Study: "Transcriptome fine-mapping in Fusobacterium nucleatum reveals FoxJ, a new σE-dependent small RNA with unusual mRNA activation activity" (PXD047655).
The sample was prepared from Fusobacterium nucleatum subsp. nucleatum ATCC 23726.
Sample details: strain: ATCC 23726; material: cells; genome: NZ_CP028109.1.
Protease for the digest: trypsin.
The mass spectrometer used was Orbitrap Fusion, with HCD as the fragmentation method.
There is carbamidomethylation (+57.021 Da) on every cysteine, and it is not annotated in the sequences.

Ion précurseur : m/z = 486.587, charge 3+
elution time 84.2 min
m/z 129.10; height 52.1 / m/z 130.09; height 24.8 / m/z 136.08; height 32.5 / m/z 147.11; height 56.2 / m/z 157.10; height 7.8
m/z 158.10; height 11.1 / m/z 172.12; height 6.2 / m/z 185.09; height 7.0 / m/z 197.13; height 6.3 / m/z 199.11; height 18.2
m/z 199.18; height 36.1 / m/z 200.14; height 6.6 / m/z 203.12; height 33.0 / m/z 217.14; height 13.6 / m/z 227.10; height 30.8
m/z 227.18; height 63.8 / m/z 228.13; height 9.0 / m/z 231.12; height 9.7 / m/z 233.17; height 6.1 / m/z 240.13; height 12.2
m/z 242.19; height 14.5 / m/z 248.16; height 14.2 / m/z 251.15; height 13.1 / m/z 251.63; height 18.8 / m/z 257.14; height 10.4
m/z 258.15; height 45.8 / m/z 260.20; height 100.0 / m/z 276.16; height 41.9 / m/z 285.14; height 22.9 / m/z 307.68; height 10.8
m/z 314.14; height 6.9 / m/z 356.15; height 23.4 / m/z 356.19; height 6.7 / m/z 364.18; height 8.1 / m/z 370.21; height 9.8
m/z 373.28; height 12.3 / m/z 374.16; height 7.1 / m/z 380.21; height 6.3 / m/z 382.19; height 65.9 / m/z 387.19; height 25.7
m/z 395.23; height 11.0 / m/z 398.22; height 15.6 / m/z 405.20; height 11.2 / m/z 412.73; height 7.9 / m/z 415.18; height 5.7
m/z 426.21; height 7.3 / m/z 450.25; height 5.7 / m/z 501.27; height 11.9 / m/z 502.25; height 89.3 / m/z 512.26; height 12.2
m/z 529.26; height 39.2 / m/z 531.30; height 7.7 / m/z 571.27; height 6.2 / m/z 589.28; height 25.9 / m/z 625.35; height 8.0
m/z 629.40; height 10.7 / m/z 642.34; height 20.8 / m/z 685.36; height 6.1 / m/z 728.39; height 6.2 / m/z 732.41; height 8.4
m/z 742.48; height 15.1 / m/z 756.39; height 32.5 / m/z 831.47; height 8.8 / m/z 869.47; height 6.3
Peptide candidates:
1. MIHFINLSPEEK, probability 99%
Modifications: none
Formula: C66H104N16O19S
Theoretical neutral mass: 1456.7384 Da
Matched intensity: 61%
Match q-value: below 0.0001
Order taken from the database: M1-H3
Fragment assignments: 502.25 is y4, 382.19 is b3, 147.11 is y1, 129.10 is y1-H2O, 258.15 is y2-H2O, 276.16 is y2, 529.26 is b4, 756.39 is b6, 227.10 is PE internal, 589.28 is y5, 387.19 is y3-H2O, 130.09 is y1-NH3, 356.15 is PEE internal, 285.14 is HF internal, 642.34 is b5, 251.63 is y4^2, 199.11 is PE-CO internal, 398.22 is IHF internal, 217.14 is a2, 251.15 is IH internal, 512.26 is HFIN internal, 501.27 is a4, 405.20 is y3, 257.14 is HF-CO internal, 228.13 is IN internal, 364.18 is b3-H2O, 157.10 is SP-CO internal, 185.09 is SP internal, 314.14 is SPE internal, 200.14 is IN-CO internal, 869.47 is b7, 571.27 is y5-H2O, 728.39 is a6